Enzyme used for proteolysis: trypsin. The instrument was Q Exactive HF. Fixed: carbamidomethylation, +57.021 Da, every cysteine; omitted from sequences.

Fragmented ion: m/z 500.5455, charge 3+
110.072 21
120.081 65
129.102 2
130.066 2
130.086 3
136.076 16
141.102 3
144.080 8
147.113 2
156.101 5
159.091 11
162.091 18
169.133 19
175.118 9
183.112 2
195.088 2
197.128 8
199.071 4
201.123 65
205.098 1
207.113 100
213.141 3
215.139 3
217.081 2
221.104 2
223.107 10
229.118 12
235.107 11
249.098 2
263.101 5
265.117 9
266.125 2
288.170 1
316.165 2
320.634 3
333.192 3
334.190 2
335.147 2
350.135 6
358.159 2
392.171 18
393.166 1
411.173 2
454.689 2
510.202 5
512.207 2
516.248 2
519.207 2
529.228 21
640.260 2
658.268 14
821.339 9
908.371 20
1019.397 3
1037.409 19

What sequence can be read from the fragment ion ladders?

From precursor m/z 500.5455 and charge 3+, the neutral mass comes to 1498.615 Da.

Reading the y ions from the C-terminus, with water plus a proton (19.018) as the start:
y1 175.118: +156.100 = R
y2 335.147: +160.029 = C(+57.02)
y3 392.171: +57.024 = G
y4 529.228: +137.057 = H
y5 658.268: +129.040 = E
y6 821.339: +163.071 = Y
y7 908.371: +87.032 = S
y8 1037.409: +129.038 = E
Subtracting the last y ion from MH+: 462.21 = residues not identified by this step

b ladder, starting at 1.007 for a proton, read from the N-terminus:
b2 235.107: +234.100 = a mass that would fit A + Y, or F + S, or H + P
b3 350.135: +115.028 = D

Given the precursor mass, the b ion at 350.135 and the y ion at 1037.409 break bonds that are 113.09 apart: L/I

Reading, N- to C-terminus: <234.100>DLESYEHGCR (unresolved stretches are given as masses). Any L could be I.

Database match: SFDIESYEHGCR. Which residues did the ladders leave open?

234.100 Da is SF, whose residues add up to 234.100.
Whole peptide: calculated 1498.615 Da, measured 1498.615.

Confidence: confident, 99%
Fragment annotation:
110.072  Imm-H
120.081  Imm-F
136.076  Imm-Y
175.118  y1
195.088  int. HG
199.071  int. ES-H2O
201.123  int. DI-CO
207.113  a2
217.081  int. ES
229.118  int. DI
235.107  b2
263.101  int. FD
265.117  y4²⁺
320.634  y5-H2O²⁺
335.147  y2
350.135  b3
358.159  int. DIE
392.171  y3
411.173  y6²⁺
454.689  y7²⁺
510.202  y8-H2O²⁺
512.207  y4-NH3
519.207  y8²⁺
529.228  y4
640.260  y5-H2O
658.268  y5
821.339  y6
908.371  y7
1019.397  y8-H2O
1037.409  y8